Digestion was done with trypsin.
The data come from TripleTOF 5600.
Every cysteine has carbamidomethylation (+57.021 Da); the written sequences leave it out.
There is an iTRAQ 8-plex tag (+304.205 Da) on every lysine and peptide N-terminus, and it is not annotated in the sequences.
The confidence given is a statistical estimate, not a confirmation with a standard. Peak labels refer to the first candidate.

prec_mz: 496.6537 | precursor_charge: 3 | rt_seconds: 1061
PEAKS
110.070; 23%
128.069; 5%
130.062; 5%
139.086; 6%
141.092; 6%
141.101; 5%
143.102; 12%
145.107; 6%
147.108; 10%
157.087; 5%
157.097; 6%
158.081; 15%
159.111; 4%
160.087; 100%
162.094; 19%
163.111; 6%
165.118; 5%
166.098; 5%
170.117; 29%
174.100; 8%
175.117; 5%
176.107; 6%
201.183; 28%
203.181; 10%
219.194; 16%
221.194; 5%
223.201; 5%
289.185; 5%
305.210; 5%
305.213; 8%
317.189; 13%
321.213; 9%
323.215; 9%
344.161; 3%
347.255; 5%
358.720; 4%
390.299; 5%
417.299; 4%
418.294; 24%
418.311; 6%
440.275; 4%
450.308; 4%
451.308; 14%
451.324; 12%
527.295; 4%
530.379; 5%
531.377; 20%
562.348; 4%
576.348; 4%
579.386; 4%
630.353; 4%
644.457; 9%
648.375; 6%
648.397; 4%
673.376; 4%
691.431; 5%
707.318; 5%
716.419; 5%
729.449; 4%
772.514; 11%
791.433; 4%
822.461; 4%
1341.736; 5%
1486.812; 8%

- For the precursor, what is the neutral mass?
  Neutral mass: 1486.939 Da; formula: (m/z − 1.00728) × 3.

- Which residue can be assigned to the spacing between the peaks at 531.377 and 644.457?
  Subtraction gives 113.080, which matches the residue mass of leucine or isoleucine (L/I) (113.084).

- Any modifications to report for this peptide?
  No.

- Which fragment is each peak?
  451.324 (y1 +K), 579.386 (y2 +Q), 716.419 (y3 +H), 358.720 (y3^2+), 418.294 (b1 +I), 531.377 (b2 +L), 644.457 (b3 +I), 772.514 (b4 +Q), 562.348 (y2-NH3), 390.299 (a1), 110.070 (Imm-H), 305.210 (whole tag)

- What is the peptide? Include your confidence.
  * ILIQHQK - 99%

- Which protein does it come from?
  BUB3-interacting and GLEBS motif-containing protein ZNF207 (Znf207, Q9JMD0), residues 25 to 31; the same sequence is also encoded elsewhere (other genes: 1).

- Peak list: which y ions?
  y1, y2 and y3.

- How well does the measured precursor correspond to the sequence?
  The theoretical value, m/z 496.6554, yields a relative error of -3.5 ppm.